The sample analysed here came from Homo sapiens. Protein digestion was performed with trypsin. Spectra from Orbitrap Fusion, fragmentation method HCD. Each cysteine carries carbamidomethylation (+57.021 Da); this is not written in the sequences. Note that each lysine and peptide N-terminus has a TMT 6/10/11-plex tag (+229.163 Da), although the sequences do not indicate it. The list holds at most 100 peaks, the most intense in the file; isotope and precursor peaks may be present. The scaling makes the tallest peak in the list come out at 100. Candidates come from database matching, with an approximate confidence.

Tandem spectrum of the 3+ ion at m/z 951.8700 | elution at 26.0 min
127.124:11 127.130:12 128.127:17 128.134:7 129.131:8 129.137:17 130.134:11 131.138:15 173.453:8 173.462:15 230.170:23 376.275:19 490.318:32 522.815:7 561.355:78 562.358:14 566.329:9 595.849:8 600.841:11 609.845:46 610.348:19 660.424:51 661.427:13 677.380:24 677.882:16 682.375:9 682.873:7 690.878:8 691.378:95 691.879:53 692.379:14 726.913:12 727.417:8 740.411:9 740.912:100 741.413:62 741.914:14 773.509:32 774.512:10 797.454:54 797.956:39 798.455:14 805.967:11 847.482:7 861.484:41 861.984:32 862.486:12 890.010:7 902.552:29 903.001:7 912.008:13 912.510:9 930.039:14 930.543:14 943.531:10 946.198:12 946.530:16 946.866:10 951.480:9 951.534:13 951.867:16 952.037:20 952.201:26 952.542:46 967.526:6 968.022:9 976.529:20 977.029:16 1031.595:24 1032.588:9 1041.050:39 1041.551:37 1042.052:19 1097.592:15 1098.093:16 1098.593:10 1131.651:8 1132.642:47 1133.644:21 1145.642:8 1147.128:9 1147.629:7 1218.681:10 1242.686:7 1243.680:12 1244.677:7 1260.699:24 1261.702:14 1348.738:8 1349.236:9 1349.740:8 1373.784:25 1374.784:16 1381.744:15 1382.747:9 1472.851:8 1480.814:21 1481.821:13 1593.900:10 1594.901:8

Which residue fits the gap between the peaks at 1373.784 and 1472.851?
A difference of 99.067 is observed; it matches valine (V), residue mass 99.068.

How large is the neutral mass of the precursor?
Multiplying (m/z − 1.00728) by 3 gives a neutral mass of 2852.588 Da.

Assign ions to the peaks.
* 740.912 = b(10)++
* 691.378 = b(9)++
* 561.355 = y(3)
* 741.413 = b(10)++ M+1
* 797.454 = b(11)++
* 691.879 = b(9)++ M+1
* 660.424 = y(4)
* 1132.642 = y(8)
* 609.845 = b(8)++
* 952.542 = precursor+++ M+2
* 861.484 = b(12)++
* 1041.050 = b(15)++
* 797.956 = b(11)++ M+1
* 1041.551 = b(15)++ M+1
* 490.318 = y(2)
* 861.984 = b(12)++ M+1
* 773.509 = y(5)
* 902.552 = y(6)
* 952.201 = precursor+++ M+1
* 1373.784 = y(10)
* 1031.595 = y(7)
* 1260.699 = y(9)
* 230.170 = tag ion
* 1133.644 = y(8) M+1
* 1480.814 = b(10)
* 976.529 = b(14)++
* 610.348 = b(8)++ M+1
* 1042.052 = b(15)++ M+2
* 376.275 = y(1)
* 129.137 = reporter ion
* 128.127 = reporter ion
* 977.029 = b(14)++ M+1
* 951.867 = precursor+++
* 1374.784 = y(10) M+1
* 1098.093 = b(16)++ M+1
* 946.530 = precursor-NH3+++ M+1
* 1381.744 = b(9)
* 131.138 = reporter ion
* 1097.592 = b(16)++
* 798.455 = b(11)++ M+2
* 692.379 = b(9)++ M+2
* 741.914 = b(10)++ M+2
* 562.358 = y(3) M+1
* 1261.702 = y(9) M+1
* 912.008 = b(13)++
* 661.427 = y(4) M+1
* 1481.821 = b(10) M+1
* 862.486 = b(12)++ M+2
* 1243.680 = y(9)-NH3
* 946.198 = precursor-NH3+++
* 127.130 = reporter ion
* 600.841 = b(8)-H2O++
* 130.134 = reporter ion
* 127.124 = reporter ion
* 1098.593 = b(16)++ M+2
* 1593.900 = b(11)
* 774.512 = y(5) M+1
* 1218.681 = b(8)
* 946.866 = precursor-NH3+++ M+2
* 682.375 = b(9)-H2O++
* 968.022 = b(14)-NH3++
* 1382.747 = b(9) M+1
* 566.329 = b(7)++
* 912.510 = b(13)++ M+1
* 1147.128 = b(17)++
* 1472.851 = y(11)
* 1594.901 = b(11) M+1
* 129.131 = reporter ion
* 1131.651 = b(7)
* 682.873 = b(9)-H2O++ M+1
* 522.815 = b(6)++
* 903.001 = b(13)-H2O++
* 128.134 = reporter ion
* 1242.686 = y(9)-H2O
* 1147.629 = b(17)++ M+1
* 1244.677 = y(9)-NH3 M+1
* 967.526 = b(14)-H2O++

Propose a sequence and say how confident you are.
KQGGSQSSYVLQTEELVANK
Match probability: 99%